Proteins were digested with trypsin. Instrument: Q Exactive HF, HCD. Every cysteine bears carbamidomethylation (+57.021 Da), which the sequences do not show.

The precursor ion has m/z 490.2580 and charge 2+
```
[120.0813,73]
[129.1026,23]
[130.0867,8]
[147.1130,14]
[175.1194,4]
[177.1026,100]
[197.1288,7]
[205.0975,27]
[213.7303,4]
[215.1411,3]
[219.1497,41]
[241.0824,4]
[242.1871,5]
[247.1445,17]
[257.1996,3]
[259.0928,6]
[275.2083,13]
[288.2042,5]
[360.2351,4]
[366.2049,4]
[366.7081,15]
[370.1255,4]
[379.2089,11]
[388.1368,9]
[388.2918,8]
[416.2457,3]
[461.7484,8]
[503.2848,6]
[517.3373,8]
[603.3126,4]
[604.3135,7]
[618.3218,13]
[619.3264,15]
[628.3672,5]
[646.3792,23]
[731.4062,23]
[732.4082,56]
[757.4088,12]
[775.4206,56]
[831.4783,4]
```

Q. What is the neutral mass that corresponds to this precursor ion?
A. 978.501 Da, which is the difference m/z − 1.00728 multiplied by 2.

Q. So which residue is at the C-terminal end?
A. Lysine, symbol K.

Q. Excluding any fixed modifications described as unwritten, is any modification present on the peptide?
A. Negative.

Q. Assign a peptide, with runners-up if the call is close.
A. GFEEEIKK
Certainty: secure

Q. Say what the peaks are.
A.
  147.1130 y1
  275.2083 y2
  388.2918 y3
  517.3373 y4
  646.3792 y5
  775.4206 y6
  461.7484 y7++
  205.0975 b2
  129.1026 y1-H2O
  130.0867 y1-NH3
  257.1996 y2-H2O
  628.3672 y5-H2O
  757.4088 y6-H2O
  379.2089 y6-H2O++
  177.1026 a2
  241.0824 int. EE-H2O
  242.1871 int. IK
  259.0928 int. EE
  370.1255 int. EEE-H2O
  388.1368 int. EEE
  120.0813 imm(F)

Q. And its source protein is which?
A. eIF5-mimic protein 2-A (bzw1a, Q6PD83), residues 127 to 134; it is shared, with other genes numbering 1.

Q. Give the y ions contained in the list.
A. y1, y2, y3, y4, y5, y6 and y7.